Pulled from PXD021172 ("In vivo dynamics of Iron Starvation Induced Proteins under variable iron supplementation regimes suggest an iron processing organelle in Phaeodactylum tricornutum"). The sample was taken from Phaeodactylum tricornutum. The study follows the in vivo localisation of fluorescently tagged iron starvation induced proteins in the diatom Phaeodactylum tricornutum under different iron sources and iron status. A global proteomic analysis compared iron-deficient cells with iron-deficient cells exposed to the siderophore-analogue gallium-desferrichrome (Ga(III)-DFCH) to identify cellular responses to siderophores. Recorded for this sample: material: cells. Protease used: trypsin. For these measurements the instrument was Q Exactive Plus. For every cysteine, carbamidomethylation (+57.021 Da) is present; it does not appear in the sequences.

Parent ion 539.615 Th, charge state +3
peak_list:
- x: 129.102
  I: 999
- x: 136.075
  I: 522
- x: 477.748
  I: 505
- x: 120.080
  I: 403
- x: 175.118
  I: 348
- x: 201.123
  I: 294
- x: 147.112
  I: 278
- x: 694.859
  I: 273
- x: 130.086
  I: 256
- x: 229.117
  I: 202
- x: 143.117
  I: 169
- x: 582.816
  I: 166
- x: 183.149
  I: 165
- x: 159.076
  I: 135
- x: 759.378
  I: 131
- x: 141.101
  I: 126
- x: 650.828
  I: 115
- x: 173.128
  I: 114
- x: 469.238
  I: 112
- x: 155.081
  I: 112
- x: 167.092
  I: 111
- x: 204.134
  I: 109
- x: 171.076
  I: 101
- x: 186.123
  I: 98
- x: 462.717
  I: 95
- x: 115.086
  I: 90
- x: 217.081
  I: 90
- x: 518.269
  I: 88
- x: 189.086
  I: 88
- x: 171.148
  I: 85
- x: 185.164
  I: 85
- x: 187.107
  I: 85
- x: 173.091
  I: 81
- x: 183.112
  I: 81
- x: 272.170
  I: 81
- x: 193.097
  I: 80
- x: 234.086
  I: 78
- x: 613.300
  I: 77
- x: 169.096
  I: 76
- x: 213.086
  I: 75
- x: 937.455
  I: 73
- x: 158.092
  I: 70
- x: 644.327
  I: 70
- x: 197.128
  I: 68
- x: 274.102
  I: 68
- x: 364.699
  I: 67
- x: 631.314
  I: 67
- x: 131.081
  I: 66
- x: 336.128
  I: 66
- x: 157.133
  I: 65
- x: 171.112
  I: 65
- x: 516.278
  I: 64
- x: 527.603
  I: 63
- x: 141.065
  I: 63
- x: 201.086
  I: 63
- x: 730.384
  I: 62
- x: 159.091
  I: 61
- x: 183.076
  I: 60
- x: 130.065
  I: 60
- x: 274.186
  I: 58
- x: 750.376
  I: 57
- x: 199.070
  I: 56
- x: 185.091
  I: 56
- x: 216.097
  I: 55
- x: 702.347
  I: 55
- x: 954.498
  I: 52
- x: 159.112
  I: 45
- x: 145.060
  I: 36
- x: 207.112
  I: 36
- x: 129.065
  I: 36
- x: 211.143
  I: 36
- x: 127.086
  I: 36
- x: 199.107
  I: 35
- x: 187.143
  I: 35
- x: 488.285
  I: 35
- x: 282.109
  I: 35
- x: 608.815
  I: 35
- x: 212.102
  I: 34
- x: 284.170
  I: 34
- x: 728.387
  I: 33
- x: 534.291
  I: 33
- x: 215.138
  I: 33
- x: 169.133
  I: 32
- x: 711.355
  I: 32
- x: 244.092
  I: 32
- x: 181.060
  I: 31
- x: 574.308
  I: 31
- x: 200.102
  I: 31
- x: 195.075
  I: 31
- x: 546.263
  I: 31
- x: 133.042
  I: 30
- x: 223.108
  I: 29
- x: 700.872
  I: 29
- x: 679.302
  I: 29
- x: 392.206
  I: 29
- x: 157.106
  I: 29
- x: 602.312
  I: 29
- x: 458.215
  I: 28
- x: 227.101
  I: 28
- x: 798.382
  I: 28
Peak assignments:
  175.118 y1 +R
  272.170 y2 +P
  728.387 y5 +HYR
  364.699 y5(2+)
  954.498 y7 +PE
  477.748 y7(2+)
  534.291 y8(2+) +I
  582.816 y9(2+) +P
  694.859 y11(2+) +AH(ox)
  759.378 y12(2+) +E
  229.117 b2 +VE
  157.106 y1-18
  158.092 y1-17
  574.308 y4-17
  711.355 y5-17
  937.455 y7-17
  469.238 y7-17(2+)
  650.828 y10-17(2+)
  750.376 y12-18(2+)
  201.123 a2
  136.075 immonium Y
Assignment: VEAH(ox)PIPEHYRPR
Posterior probability: 75%
Other possibilities: anything else, 25%
Measured neutral mass: 1615.823 Da